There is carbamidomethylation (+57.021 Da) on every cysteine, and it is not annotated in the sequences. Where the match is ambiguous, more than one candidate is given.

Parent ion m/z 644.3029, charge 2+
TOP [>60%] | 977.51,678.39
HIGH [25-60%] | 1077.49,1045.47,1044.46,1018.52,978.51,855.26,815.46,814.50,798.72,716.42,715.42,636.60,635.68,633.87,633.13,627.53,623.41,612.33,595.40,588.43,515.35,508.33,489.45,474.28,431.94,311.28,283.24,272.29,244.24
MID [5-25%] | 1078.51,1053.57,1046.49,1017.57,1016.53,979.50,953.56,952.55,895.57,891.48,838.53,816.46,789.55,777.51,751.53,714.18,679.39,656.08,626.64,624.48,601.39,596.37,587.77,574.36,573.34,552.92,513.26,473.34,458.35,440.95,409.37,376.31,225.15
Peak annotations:
244.24,y2
473.34,y5
601.39,y6
715.42,y7
814.50,y8
977.51,y9
489.45,y9(2+)
311.28,b2
474.28,b3
573.34,b4
1044.46,b9
283.24,a2
1016.53,a9
635.68,prec-H2O(2+)
716.42,y7 13C
1045.47,b9 13C
Likeliest peptide: YFYVNQGGDPK
Confidence: very high, 99%
PTMs: none; Chemical formula: C60H82N14O18; Calculated mass: 1286.5932 Da; Stretches of unproven order: Y1-F2, G7-D9, P10-K11

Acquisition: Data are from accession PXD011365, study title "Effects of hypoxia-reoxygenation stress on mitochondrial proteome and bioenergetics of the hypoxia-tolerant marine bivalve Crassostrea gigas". Sampled organism(s): Magallana gigas. Sample details: material: gill mitochondria; extract: phosphoprotein-enriched mitochondrial proteins. Proteolysis: trypsin. The experiment used CID for fragmentation. Low-resolution MS/MS; allow 0.5 m/z on fragment masses.